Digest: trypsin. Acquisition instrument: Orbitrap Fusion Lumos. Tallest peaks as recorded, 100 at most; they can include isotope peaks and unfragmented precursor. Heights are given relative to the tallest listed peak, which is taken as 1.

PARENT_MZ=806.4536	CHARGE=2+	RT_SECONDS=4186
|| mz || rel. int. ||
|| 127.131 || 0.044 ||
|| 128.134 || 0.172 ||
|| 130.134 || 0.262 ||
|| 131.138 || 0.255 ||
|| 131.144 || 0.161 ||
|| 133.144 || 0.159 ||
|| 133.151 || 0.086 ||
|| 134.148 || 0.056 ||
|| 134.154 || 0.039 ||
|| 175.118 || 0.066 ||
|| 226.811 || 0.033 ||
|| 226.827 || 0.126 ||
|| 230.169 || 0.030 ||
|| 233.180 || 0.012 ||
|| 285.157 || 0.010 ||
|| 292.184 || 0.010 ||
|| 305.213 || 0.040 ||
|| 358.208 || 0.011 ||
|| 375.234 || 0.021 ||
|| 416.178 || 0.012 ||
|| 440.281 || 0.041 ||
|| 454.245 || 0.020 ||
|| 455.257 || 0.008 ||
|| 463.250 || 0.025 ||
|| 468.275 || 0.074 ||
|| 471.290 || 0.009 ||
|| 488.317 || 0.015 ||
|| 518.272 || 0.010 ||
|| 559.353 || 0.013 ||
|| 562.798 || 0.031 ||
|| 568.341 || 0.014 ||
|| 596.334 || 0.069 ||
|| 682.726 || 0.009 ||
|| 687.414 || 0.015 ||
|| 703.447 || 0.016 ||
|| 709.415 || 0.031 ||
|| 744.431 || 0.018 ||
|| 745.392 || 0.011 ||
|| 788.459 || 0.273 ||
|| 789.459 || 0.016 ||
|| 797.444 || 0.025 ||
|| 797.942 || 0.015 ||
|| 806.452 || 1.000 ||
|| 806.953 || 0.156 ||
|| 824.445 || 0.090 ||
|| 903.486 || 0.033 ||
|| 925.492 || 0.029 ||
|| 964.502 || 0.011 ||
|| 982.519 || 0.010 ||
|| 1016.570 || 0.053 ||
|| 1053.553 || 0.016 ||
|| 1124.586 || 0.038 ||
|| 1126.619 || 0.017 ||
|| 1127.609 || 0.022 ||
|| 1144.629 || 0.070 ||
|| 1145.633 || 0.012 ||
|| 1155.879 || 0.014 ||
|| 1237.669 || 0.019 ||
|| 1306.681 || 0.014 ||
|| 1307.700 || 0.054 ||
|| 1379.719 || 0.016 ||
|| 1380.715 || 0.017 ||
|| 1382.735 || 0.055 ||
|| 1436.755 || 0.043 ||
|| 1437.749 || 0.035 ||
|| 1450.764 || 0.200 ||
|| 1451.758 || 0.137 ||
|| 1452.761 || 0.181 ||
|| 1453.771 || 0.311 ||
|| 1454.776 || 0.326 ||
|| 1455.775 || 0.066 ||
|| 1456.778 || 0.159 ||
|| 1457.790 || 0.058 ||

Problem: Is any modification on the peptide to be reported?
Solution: Yes; a TMTpro tag on the N-terminus.

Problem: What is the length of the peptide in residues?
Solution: 11 amino acid residues.

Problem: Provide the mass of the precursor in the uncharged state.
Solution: M = (m/z − 1.00728) × 2 = 1610.893 Da.

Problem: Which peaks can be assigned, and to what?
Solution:
y(1) +R	175.118
y(3) +SL	375.234
y(4) +L	488.317
y(5) +A	559.353
y(6) +Q	687.414
y(7) +T	788.459
y(8) +D	903.486
y(9) +L	1016.570
y(10) +Q	1144.629
b(1) +(tmtpro)-Y	468.275
b(2) +Q	596.334
b(3) +L	709.415
b(4) +D	824.445
b(5) +T	925.492
b(6) +Q	1053.553
b(7) +A	1124.586
b(8) +L	1237.669
y(3)-NH3	358.208
y(4)-NH3	471.290
y(10)-H2O	1126.619
y(10)-NH3	1127.609
b(9)-H2O	1306.681
a(1)	440.281
a(2)	568.341
p-H2O(2+)	797.444
p(2+)	806.452
DTQA internal	416.178
whole tag	305.213
reporter	127.131
reporter	128.134
reporter	130.134
reporter	131.138
reporter	131.144
reporter	133.144
reporter	133.151
reporter	134.148
reporter	134.154
y(7) 13C	789.459
p-H2O(2+) 13C	797.942
p(2+) 13C	806.953
y(10) 13C	1145.633

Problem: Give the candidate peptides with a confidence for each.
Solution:
* (tmtpro)-YQLDTQALSLR - 99%